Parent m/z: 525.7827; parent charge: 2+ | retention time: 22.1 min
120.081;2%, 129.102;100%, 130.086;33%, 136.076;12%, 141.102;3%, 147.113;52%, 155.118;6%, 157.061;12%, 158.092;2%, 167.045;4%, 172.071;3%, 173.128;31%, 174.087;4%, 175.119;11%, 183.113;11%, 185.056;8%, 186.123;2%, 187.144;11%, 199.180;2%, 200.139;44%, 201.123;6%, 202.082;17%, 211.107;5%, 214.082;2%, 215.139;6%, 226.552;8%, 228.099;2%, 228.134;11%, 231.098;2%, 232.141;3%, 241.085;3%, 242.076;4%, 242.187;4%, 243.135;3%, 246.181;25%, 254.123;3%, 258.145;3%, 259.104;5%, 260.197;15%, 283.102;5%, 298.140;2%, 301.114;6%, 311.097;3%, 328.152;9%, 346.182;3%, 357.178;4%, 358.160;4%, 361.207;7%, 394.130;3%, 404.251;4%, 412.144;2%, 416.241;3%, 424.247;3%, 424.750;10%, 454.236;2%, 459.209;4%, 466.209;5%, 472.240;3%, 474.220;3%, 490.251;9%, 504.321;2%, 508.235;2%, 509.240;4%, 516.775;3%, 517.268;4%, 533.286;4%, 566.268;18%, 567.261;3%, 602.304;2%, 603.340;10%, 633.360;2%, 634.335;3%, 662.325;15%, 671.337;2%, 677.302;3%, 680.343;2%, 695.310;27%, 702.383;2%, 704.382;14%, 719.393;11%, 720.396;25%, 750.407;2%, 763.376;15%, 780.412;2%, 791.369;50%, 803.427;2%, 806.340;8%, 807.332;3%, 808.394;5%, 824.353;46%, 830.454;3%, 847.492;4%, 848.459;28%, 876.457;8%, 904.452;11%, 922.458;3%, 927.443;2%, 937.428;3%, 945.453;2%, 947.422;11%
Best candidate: NRVYEELK
How sure: 95%
Matched intensity: 35%; Bond coverage: 5 of 7; Source protein: PLP-dependent enzyme possibly involved in cell wall biogenesis (Ferpe_1104, H9UCG5); Location: 292-299; Organism: Fervidobacterium pennivorans
Explained peaks:
- y1-H2O, 129.102
- y1, 147.113
- b6, 791.369
- y1-NH3, 130.086
- b5, 662.325
- y2, 260.197
- a6, 763.376
- imm. Y, 136.076
- b7, 904.452
- a7, 876.457
- b4, 533.286
- y2-H2O, 242.187
- precursor-NH3²⁺, 517.268
- b2-NH3, 254.123
- precursor-H2O²⁺, 516.775
- y6, 780.412
Probable second peptide in the scan: SNGSTLEDVK (2+), giving b2 202.082, y2 246.181, b3 259.104, y3 361.207, y4 490.251, y6 704.382

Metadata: Organism of origin: Fervidobacterium pennivorans DSM 9078. Conditions of this sample: strain: DSM 9078; genome: CP003260. The proteins underwent trypsin digestion. Instrument used: Orbitrap Exploris 480.